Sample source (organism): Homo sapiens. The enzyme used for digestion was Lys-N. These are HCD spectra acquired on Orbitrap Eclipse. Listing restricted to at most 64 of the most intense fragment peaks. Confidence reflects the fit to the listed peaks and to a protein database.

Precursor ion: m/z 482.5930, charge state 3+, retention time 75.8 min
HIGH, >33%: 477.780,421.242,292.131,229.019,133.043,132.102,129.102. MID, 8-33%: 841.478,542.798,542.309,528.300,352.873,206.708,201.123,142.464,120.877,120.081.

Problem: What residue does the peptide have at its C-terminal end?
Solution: L/I, leucine or isoleucine.

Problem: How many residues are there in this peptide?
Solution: 13 residues in total.

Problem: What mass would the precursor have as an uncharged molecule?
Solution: With 1.00728 as the proton mass, (m/z − 1.00728) × 3 = 1444.757 Da.

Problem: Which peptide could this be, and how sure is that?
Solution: KKLN[Deamidated]GLADLEAC[Carbamidomethyl]I
P(correct): 90%
Other candidates: none

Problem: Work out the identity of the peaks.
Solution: 129.102: b2^2, 132.102: y1, 133.043: imm(C(cam)), 292.131: y2, 421.242: b8^2, 477.780: b9^2, 542.309: b10^2, 841.478: b8